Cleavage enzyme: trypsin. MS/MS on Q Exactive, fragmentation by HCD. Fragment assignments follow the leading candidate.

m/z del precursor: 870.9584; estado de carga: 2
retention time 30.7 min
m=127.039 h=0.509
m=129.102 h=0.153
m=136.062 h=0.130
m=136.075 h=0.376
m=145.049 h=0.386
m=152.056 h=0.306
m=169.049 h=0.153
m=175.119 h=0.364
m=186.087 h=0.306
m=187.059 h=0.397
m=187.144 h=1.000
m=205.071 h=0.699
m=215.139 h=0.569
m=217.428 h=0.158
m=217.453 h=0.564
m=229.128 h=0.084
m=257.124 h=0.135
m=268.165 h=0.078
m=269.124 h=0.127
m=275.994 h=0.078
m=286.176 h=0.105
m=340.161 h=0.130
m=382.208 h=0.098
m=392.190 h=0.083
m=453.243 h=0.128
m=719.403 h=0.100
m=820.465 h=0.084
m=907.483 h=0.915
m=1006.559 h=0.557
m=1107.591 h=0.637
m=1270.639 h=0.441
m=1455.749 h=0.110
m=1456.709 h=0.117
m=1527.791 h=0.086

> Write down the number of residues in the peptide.
It has 18 residues.

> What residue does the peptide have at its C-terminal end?
Arginine (R).

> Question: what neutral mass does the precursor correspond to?
It is 1739.902 Da, since (m/z − 1.00728) × 2 gives that value.

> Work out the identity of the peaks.
y1 at 175.119, y7 at 719.403, y8 at 820.465, y9 at 907.483, y10 at 1006.559, y11 at 1107.591, y12 at 1270.639, y15 at 1455.749, b2 at 215.139, b3 at 286.176, b3-H2O at 268.165, b5-H2O at 382.208, b6-H2O at 453.243, a2 at 187.144, int. AGG at 186.087, int. AGGA at 257.124, immonium Y at 136.075

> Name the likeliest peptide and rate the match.
TLAGGAYTVSTTAATTVR
P(correct): 0.99
Competing matches: -

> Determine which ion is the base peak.
Peak at m/z 187.144, assigned a2: the first 2 residues (TL), charge 1+, minus CO.